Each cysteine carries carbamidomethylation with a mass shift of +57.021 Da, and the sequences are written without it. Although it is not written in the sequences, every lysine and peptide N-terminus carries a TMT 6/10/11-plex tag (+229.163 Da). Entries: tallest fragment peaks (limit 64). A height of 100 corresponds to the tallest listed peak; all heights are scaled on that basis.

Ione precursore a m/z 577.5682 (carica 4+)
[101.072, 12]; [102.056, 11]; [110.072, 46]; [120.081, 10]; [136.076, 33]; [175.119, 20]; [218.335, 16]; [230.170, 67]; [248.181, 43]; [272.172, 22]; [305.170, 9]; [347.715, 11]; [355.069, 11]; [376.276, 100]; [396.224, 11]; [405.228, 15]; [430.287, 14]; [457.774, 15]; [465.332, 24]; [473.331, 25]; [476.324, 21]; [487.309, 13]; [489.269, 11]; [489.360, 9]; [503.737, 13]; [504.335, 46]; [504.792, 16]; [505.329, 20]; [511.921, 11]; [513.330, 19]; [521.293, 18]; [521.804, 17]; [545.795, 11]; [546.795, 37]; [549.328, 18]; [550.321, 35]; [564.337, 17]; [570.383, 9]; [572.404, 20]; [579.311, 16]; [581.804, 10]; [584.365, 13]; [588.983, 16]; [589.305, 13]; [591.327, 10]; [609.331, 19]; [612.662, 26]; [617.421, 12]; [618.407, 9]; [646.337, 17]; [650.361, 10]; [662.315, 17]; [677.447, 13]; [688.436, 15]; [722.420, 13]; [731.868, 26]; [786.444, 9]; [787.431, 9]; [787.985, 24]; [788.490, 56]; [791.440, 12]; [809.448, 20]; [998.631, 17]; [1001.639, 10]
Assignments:
101.072	imm(Q)
102.056	imm(E)
110.072	imm(H)
230.170	tag ion
305.170	b5++
376.276	y1+
396.224	b7-H2O++
405.228	b7++
487.309	y2-NH3+
489.269	b9++
504.335	y2+
591.327	b5-H2O+
609.331	b5+
617.421	y3+
646.337	b12++
722.420	b6+
791.440	b7-H2O+
809.448	b7+
Candidate: HGAGGISPAGQEVDANLQK
Reliability: 99%
Mass error: +2.3 ppm; Explained intensity: 34%; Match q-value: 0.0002; Protein match: Metaxin (Mtx3, A0ABK0LPS2); Position in protein: 243-261; Organism: Rattus norvegicus; Residues the ladder does not order: H1-G5, P8-A9, G10-E12, V13-N16

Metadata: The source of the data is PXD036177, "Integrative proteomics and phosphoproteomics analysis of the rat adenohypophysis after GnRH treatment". The origin of the sample is Rattus norvegicus. The sample: material: adenohypophysis; multiplexed conditions: negative control and GnRH (gonadorelin) treated. Digestion was done with trypsin. Acquisition: HCD on Q Exactive HF.